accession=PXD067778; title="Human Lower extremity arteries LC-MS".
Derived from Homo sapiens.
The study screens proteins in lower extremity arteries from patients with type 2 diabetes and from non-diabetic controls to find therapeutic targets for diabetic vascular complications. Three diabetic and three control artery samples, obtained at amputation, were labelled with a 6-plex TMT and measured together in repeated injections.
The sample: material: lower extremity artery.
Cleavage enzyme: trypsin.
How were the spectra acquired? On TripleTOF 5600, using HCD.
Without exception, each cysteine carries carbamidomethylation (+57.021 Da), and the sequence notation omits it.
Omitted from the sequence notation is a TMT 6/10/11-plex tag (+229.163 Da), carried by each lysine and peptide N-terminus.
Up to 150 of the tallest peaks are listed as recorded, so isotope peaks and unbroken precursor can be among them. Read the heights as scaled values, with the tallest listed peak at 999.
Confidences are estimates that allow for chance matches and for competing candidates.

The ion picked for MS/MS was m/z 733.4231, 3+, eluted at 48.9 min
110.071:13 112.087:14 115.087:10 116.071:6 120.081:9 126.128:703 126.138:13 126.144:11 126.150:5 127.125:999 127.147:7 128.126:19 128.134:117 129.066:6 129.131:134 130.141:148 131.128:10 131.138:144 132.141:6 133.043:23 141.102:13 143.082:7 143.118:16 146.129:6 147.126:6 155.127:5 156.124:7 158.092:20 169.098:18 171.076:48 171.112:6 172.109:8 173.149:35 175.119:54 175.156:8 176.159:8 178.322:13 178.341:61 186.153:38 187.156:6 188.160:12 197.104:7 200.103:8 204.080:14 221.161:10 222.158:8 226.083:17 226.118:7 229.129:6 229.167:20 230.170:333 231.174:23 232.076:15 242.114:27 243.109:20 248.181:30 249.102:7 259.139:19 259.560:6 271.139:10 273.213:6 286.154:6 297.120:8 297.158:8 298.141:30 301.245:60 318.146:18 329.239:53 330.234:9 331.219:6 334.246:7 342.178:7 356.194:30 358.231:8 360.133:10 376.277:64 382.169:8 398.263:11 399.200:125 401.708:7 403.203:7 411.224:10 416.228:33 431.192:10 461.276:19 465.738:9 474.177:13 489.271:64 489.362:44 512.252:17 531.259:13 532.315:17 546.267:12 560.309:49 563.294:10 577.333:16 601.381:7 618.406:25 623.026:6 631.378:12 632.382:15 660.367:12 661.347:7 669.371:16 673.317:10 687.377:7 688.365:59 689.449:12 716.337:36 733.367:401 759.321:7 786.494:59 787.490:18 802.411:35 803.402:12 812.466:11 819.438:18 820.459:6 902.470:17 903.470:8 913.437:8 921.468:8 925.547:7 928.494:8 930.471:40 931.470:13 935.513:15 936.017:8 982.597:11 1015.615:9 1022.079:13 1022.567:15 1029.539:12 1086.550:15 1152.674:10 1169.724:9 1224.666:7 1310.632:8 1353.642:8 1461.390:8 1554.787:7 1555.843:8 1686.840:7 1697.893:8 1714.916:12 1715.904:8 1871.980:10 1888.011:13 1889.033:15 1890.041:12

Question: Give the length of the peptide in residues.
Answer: The peptide has 16 residues.

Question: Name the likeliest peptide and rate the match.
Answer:
1. VCAQNQVGIGRPAELK (very high)

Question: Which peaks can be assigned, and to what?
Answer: 112.087 -> imm. R-NH3; 126.128 -> reporter ion; 127.125 -> reporter ion; 128.126 -> reporter ion; 128.134 -> reporter ion; 129.131 -> reporter ion; 130.141 -> reporter ion; 131.138 -> reporter ion; 132.141 -> reporter ion 13C; 133.043 -> imm. C(cam); 230.170 -> cleaved tag; 231.174 -> cleaved tag 13C; 298.141 -> PAE internal; 301.245 -> a1; 329.239 -> b1; 342.178 -> NQV internal; 360.133 -> CAQ internal; 376.277 -> y1; 399.200 -> NQVG internal; 411.224 -> PAEL internal; 461.276 -> a2; 474.177 -> CAQN internal; 489.271 -> b2; 489.362 -> y2; 532.315 -> a3; 560.309 -> b3; 601.381 -> y3-NH3; 618.406 -> y3; 688.365 -> b4; 689.449 -> y4; 786.494 -> y5; 787.490 -> y5 13C; 802.411 -> b5; 902.470 -> a6; 903.470 -> a6 13C; 913.437 -> b6-NH3; 930.471 -> b6; 931.470 -> b6 13C; 935.513 -> y15++; 936.017 -> y15++ 13C; 982.597 -> y7-NH3; 1029.539 -> b7; 1086.550 -> b8; 1169.724 -> y9